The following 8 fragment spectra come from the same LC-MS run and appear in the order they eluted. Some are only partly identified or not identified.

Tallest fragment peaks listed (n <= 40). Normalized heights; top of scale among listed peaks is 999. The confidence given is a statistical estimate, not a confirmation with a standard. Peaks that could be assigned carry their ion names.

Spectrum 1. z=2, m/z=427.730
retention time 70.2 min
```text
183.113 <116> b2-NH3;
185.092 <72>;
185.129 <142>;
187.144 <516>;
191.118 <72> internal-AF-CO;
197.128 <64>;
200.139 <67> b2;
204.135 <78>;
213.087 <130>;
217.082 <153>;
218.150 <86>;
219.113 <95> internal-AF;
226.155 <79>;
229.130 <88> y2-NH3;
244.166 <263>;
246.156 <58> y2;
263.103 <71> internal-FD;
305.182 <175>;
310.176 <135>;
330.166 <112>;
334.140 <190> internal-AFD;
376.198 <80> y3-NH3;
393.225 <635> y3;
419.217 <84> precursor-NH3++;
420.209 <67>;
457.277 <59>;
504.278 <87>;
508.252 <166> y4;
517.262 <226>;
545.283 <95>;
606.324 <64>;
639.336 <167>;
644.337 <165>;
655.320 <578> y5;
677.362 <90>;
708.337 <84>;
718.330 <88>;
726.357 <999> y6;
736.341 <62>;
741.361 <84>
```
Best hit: KAFDFAR (99%)
Calculated monoisotopic mass: 853.4446 Da; Explained intensity: 50%; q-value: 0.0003; Neutral mass: 853.445 Da

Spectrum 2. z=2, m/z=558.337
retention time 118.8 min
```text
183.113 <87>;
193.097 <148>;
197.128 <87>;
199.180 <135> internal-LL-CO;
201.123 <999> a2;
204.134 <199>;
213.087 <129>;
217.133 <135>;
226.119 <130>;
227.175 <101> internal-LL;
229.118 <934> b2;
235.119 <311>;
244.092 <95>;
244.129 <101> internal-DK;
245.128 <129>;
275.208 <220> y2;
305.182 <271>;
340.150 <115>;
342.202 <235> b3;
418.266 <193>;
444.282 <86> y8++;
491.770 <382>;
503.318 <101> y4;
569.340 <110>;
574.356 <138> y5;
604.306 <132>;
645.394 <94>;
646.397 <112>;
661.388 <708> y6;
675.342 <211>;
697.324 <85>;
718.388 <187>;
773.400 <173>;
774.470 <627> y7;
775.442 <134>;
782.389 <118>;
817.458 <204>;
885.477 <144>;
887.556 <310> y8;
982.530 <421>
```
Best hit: DLLLSALDKK (99%)
Calculated monoisotopic mass: 1114.6598 Da; Explained intensity: 51%; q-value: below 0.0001; Neutral mass: 1114.659 Da
Probable co-eluting peptide: GNFIMKPPLASVENR [z=3] - y5 604.31, y6 675.34, y8 885.48, y9 982.53

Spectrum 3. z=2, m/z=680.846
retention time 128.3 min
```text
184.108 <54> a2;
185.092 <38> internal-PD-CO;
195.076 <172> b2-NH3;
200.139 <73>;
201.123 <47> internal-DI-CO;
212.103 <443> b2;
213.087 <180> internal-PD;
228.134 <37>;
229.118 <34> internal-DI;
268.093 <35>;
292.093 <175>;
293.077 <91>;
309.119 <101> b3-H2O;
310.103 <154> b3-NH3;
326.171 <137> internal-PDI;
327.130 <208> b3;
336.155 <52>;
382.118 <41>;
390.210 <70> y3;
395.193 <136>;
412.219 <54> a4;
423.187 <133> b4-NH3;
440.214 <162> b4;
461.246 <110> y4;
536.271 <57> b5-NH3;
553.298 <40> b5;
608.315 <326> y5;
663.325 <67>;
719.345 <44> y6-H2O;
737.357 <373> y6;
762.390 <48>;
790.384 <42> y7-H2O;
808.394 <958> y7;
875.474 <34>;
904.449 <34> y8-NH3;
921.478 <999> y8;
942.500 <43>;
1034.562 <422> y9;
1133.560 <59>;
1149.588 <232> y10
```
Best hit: NPDILAEFATNR (99%)
Calculated monoisotopic mass: 1359.6783 Da; Explained intensity: 86%; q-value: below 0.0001; Neutral mass: 1359.677 Da

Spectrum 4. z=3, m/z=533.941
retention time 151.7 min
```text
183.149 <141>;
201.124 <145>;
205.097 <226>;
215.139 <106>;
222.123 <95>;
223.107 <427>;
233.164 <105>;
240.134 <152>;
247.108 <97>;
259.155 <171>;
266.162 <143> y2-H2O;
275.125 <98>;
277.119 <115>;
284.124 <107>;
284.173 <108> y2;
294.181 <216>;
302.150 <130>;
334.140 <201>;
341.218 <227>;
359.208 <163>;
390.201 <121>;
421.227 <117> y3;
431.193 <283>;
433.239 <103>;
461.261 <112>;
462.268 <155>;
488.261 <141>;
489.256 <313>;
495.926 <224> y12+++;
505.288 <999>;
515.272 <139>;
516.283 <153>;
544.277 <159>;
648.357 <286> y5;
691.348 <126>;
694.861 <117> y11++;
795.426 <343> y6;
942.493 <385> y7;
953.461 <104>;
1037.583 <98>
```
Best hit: GGPGFELFFNLHHK (90%)
Calculated monoisotopic mass: 1598.7994 Da; Explained intensity: 23%; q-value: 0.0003; Neutral mass: 1598.801 Da

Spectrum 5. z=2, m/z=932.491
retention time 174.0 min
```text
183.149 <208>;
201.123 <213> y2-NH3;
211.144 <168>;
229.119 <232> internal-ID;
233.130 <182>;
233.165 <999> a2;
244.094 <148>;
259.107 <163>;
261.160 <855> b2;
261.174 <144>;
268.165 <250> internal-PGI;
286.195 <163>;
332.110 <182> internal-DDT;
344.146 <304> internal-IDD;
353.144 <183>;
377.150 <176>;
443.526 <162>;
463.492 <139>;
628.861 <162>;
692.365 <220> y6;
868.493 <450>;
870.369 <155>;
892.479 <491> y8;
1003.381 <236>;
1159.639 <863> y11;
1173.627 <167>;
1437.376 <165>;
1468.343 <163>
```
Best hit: LFIDDTPGISIMELTAK (90%)
Calculated monoisotopic mass: 1862.9700 Da; Explained intensity: 58%; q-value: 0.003; Neutral mass: 1862.967 Da

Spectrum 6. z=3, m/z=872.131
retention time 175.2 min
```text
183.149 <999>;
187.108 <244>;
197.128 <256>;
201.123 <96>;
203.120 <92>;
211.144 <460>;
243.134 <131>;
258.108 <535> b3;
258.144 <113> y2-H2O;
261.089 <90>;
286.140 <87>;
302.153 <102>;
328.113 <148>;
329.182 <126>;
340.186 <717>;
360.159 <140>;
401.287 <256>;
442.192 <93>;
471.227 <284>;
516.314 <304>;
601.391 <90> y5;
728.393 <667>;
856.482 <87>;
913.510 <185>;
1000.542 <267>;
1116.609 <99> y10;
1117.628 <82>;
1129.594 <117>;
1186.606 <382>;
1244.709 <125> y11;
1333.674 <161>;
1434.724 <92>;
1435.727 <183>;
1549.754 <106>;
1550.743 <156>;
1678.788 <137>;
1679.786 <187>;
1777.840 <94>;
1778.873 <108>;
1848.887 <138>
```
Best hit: AADVGISVDSAVDVAKESADIVLLEK (60%)
Neutral mass: 2613.371 Da

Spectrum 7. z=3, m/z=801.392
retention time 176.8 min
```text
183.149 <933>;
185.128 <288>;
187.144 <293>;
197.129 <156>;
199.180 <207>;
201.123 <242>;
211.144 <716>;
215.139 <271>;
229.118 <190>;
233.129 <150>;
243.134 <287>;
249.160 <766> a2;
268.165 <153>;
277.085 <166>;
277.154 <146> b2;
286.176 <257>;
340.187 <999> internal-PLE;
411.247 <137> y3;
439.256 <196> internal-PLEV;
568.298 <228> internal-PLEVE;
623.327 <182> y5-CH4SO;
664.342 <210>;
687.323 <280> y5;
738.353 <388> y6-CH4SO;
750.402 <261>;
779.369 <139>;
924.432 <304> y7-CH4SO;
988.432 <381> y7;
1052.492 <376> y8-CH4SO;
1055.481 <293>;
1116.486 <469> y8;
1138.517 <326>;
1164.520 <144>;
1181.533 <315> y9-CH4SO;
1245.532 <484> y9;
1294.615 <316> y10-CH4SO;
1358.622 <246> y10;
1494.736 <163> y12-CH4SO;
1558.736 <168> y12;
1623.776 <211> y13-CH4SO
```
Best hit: IYPLEVESLLEQWDEM[Oxidation]HVR (90%)
Calculated monoisotopic mass: 2401.1624 Da; Explained intensity: 54%; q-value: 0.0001; Neutral mass: 2401.154 Da
Probable co-eluting peptide: ALTLYGKDPLKM[Oxidation]FEDVFNER [z=3] - b2 185.13, b3 286.18, y5 664.34, y6 779.37, y8 1055.48

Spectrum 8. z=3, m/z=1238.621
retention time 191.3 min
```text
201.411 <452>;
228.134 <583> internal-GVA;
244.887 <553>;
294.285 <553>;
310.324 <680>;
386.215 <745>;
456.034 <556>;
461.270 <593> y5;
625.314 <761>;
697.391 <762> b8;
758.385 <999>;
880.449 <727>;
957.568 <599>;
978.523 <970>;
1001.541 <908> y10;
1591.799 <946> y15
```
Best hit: IASGLSPASQLVYNNFIEAFPFM[Oxidation]QAPVNMVSGVAK (60%)
Neutral mass: 3712.841 Da

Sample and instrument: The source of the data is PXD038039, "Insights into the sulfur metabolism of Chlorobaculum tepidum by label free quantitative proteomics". Derived from Chlorobaculum tepidum TLS. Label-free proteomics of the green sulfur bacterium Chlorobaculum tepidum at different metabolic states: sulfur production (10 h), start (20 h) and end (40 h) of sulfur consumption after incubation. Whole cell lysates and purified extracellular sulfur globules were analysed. The sample: material: whole cell lysate; time: 40 hours post incubation. Proteins were cut into peptides with trypsin. Ions fragmented via HCD.